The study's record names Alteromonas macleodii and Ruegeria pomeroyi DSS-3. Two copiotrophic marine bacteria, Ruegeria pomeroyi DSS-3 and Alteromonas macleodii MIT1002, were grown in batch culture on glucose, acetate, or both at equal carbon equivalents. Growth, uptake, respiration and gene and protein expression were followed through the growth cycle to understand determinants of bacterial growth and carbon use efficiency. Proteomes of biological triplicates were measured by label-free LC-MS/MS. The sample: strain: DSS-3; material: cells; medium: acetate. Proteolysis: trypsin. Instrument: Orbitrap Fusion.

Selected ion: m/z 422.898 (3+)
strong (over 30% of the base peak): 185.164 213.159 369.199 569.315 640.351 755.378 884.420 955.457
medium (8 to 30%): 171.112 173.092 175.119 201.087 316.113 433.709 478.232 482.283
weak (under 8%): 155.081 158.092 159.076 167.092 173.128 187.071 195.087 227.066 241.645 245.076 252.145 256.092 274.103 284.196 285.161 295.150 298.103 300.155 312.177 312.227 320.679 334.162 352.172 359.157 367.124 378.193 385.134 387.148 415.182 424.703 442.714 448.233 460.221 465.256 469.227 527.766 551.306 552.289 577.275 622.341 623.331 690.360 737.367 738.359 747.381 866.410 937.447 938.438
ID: VLVAEDASLGHR (99%)
Mods: none; Calculated monoisotopic mass: 1265.6728 Da; Intensity explained: 94%; Bond coverage: 10 of 11; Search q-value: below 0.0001; Order taken from the database: V1-L2
Peak labels:
- 158.092: y1-NH3+
- 159.076: internal-AS
- 167.092: internal-GH-CO
- 171.112: internal-VA
- 173.092: internal-AE-CO
- 175.119: y1+
- 185.164: a2+
- 187.071: internal-DA
- 195.087: internal-GH
- 201.087: internal-AE
- 213.159: b2+
- 227.066: internal-ED-H2O
- 241.645: y4++
- 245.076: internal-ED
- 256.092: internal-DAS-H2O
- 274.103: internal-DAS
- 284.196: internal-LVA
- 285.161: y5++
- 295.150: y2-NH3+
- 298.103: internal-AED-H2O
- 300.155: internal-VAE
- 312.177: y2+
- 312.227: b3+
- 316.113: internal-AED
- 320.679: y6++
- 352.172: y3-NH3+
- 369.199: y3+
- 378.193: y7++
- 387.148: internal-AEDA
- 415.182: internal-VAED
- 433.709: y8-H2O++
- 442.714: y8++
- 465.256: y4-NH3+
- 469.227: y9-H2O++
- 478.232: y9++
- 482.283: y4+
- 527.766: y10++
- 551.306: y5-H2O+
- 552.289: y5-NH3+
- 569.315: y5+
- 622.341: y6-H2O+
- 623.331: y6-NH3+
- 640.351: y6+
- 737.367: y7-H2O+
- 738.359: y7-NH3+
- 755.378: y7+
- 866.410: y8-H2O+
- 884.420: y8+
- 937.447: y9-H2O+
- 938.438: y9-NH3+
- 955.457: y9+
Probable second peptide in the scan: VGIEAAMR, 2+, precursor 423.73. Ions: y4+ 448.233, y5+ 577.275, y6+ 690.360, y7+ 747.381